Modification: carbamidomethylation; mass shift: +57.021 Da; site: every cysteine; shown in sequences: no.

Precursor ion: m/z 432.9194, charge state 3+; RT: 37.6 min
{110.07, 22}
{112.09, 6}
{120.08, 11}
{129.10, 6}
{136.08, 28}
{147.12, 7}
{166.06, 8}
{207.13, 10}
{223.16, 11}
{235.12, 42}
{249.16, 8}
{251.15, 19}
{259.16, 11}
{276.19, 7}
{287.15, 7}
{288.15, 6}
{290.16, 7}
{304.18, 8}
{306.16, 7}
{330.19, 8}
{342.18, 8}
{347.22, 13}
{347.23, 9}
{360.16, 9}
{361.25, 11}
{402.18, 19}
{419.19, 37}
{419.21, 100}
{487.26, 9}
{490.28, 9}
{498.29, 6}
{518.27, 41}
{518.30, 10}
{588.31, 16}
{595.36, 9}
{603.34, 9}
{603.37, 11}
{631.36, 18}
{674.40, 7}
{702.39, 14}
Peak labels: y3 at 361.25, y5 at 595.36, b2 at 304.18, b3 at 419.21, b4 at 518.27, b5 at 631.36, b6 at 702.39, y1-H2O at 129.10, b2-NH3 at 287.15, b3-NH3 at 402.18, a4 at 490.28, a5 at 603.37, a6 at 674.40, int. PH-CO at 207.13, int. HL-CO at 223.16, int. PH at 235.12, int. HL at 251.15, int. APH at 306.16, imm H at 110.07, imm R-NH3 at 112.09, imm F at 120.08
Likeliest peptide: RFDVLAPHLTK - 99%
Precursor mass error: +1.1 ppm
Share of listed intensity explained: 64%
Bond coverage: 6 of 10
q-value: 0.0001
Source protein: Unconventional myosin-XVIIIa (Myo18a, Q9JMH9)
Organism: Mus musculus
Residues whose order the peaks leave open: R1-F2, P7-H8, L9-K11

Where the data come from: In terms of species, the sample is from Mus musculus. Recorded for this sample: material: testis; genotype: PRSS37-EGFP knock-in heterozygous; extract: anti-GFP immunoprecipitation. Peptides were produced with trypsin as the protease. MS/MS acquired on TripleTOF 5600.